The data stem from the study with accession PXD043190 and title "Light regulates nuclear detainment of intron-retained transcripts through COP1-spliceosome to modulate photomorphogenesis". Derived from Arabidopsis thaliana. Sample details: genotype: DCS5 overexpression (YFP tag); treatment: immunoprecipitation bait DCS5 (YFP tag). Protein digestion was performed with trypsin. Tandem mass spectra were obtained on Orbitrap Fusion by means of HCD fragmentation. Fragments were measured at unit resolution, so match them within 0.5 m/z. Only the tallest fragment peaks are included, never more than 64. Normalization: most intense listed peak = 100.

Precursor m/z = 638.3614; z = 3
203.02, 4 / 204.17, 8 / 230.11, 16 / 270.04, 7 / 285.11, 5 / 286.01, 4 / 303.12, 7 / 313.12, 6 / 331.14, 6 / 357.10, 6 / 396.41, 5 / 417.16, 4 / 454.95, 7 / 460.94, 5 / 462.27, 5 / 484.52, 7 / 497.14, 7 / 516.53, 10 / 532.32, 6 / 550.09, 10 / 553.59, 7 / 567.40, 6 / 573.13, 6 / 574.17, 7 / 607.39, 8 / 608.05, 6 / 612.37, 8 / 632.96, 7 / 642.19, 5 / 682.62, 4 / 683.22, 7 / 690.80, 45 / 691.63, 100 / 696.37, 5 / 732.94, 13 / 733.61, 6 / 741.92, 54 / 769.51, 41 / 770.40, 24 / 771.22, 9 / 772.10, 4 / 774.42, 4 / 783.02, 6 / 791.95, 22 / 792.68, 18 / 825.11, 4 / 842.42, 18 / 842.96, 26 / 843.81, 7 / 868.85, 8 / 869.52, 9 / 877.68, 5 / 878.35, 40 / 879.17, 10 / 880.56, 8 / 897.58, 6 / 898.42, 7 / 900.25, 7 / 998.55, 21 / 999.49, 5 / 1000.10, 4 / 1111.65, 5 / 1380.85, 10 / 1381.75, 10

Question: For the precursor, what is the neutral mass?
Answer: Computed: 1912.062 Da. Method: (m/z − 1.00728) × 3.

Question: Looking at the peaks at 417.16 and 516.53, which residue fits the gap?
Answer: The residue matching the gap of 99.37 is valine (V), residue mass 99.07.

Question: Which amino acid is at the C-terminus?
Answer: That is lysine (K).

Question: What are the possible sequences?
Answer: SAATTTPATLTKPVGVNVGK
Probability: 99%

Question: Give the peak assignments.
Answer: y2+ at 204.17; b3+ at 230.11; b4-H2O+ at 313.12; b4+ at 331.14; y4+ at 417.16; y5+ at 516.53; b7-H2O+ or b13-H2O++ at 612.37; y14++ at 690.80; y15++ at 741.92; y8+ at 769.51; y8+ 13C at 770.40; a9+ at 774.42; y16-H2O++ at 783.02; y16++ at 791.95; y17++ at 842.96; y18++ at 878.35; y9-NH3+ at 880.56; y9+ at 897.58; y10+ or b11-H2O+ at 998.55; y11+ at 1111.65; y14+ at 1380.85; y14+ 13C at 1381.75

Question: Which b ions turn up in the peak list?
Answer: b3 and b4.

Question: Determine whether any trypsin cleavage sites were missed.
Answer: None present.

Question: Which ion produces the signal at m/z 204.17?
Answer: The peak at m/z 204.17 is assigned to y2+, which represents the last 2 residues (GK), charge 1+.